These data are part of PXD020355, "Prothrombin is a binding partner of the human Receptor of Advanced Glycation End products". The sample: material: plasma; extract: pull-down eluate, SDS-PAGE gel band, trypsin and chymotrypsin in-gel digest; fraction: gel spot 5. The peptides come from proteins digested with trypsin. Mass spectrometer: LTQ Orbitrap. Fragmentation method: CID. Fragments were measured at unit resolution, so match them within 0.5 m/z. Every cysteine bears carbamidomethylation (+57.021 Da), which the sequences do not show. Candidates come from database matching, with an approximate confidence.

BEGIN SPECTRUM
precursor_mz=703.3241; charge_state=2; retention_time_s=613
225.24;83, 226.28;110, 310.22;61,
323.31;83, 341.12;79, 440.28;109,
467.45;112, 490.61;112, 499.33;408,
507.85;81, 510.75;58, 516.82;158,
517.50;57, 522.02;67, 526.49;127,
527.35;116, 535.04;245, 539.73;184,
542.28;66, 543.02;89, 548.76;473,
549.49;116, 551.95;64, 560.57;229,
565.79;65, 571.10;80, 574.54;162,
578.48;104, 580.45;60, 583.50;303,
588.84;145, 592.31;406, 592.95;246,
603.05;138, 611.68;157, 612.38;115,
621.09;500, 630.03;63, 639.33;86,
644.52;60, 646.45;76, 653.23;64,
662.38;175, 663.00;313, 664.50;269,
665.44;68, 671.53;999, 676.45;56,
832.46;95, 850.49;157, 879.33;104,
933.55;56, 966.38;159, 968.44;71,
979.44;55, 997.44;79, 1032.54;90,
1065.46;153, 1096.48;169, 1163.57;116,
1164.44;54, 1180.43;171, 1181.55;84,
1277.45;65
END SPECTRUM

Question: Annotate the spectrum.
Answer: 310.22 y3, 879.33 y8, 966.38 y9, 1065.46 y10, 1180.43 y11, 1277.45 y12, 639.33 y12++, 226.28 b2, 341.12 b3, 440.28 b4, 850.49 b8, 997.44 b9, 1096.48 b10, 548.76 b10++, 592.31 b11++, 621.09 b12++, 646.45 b6-H2O, 832.46 b8-H2O, 979.44 b9-H2O, 499.33 b9++ or a5, 1181.55 y11 M+1

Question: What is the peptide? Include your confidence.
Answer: KPDVSHGEM[+15.9949]VSGF [confident, 99%]

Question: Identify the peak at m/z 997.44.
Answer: m/z 997.44 is due to b9, that is, the first 9 residues (KPDVSHGEM), charge 1+.

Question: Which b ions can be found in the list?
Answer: b2, b3, b4, b8, b9, b10, b11 and b12.

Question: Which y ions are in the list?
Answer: y3, y8, y9, y10, y11 and y12.